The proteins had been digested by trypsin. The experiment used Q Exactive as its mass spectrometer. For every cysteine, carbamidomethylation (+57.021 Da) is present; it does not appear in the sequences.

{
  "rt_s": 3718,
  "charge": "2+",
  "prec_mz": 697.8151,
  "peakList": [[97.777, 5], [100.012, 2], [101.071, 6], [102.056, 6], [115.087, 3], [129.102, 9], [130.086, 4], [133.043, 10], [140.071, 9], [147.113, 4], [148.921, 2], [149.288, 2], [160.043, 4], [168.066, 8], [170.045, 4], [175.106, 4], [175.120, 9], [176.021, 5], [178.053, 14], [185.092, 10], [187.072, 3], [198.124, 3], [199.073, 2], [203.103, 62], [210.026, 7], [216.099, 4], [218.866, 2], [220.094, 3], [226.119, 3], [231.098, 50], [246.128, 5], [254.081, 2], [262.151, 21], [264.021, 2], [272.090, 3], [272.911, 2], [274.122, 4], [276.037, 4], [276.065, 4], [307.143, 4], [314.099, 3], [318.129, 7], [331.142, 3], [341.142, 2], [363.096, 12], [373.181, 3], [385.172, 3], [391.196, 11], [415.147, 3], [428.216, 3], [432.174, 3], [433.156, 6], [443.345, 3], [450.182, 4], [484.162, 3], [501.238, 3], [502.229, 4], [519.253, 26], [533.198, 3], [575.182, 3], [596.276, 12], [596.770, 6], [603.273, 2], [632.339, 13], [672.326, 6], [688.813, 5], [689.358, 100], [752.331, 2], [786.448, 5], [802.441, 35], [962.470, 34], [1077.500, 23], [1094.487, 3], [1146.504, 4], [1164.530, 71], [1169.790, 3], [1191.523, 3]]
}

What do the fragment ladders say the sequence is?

The precursor has m/z 697.8151 and charge 2+, which gives a neutral mass of 1393.616 Da.

y ions in order from the C-terminus, measured from water plus a proton (19.018):
y1 175.120: +156.102 = R
y2 262.151: +87.031 = S
y3 391.196: +129.045 = E
y4 519.253: +128.057 = Q
y5 632.339: +113.086 = L/I
y6 689.358: +57.019 = G
y7 802.441: +113.083 = L/I
y8 962.470: +160.029 = C(+57.02)
y9 1077.500: +115.030 = D
y10 1164.530: +87.030 = S
Taking the last y ion from MH+ leaves 230.09 = a gap, perhaps E + T, or M + V

Beginning at a proton (1.007), read the b ions from the N-terminus:
b2 231.098: +230.091 = a gap, perhaps E + T, or M + V
b3 318.129: +87.031 = S
b4 433.156: +115.027 = D

From these steps alone: <230.091>SDCLGLQESR. Each L may be isoleucine.

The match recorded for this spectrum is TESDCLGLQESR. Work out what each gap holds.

TE weighs 230.090, for the gap of 230.091.
Peptide mass: 1393.614 Da (calculated).

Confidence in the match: very high
Marked peaks:
  101.07 immonium Q
  102.06 immonium E
  133.04 immonium C(cam)
  175.12 y1
  203.10 a2
  231.10 b2
  246.13 internal-CL-28
  262.15 y2
  274.12 internal-CL
  276.07 internal-DC
  318.13 b3
  331.14 internal-CLG
  363.10 internal-SDC
  373.18 y3-18
  391.20 y3
  415.15 b4-18
  428.22 internal-GLQE
  433.16 b4
  501.24 y4-18
  502.23 y4-17
  519.25 y4
  575.18 b5-18
  632.34 y5
  672.33 y6-17
  688.81 precursor-18^2+
  689.36 y6
  802.44 y7
  962.47 y8
  1077.50 y9
  1164.53 y10